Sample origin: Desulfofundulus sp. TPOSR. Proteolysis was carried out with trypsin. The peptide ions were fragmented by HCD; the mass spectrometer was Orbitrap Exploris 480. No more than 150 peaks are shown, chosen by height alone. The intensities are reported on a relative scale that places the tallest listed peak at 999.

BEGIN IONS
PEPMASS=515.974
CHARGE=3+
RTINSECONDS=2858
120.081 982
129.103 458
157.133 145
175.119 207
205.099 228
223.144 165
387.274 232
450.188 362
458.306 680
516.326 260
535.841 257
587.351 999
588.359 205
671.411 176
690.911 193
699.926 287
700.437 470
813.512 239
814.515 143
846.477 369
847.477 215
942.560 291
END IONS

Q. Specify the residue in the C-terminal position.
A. R, that is, arginine.

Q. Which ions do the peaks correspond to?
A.
175.119,y1
387.274,y3
458.306,y4
587.351,y5
700.437,y6
813.512,y7
942.560,y8
535.841,y9++
671.411,y12++
699.926,y13++
205.099,b2
846.477,b8
690.911,y13-H2O++
120.081,imm. F
588.359,y5 13C
814.515,y7 13C
847.477,b8 13C

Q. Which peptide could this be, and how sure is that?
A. FGTGIKELLEAIVR
Certainty: 0.99

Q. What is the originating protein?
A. Elongation factor 4 (lepA, A0A1M6ABP5, Desulfofundulus thermosubterraneus), residues 167 to 180.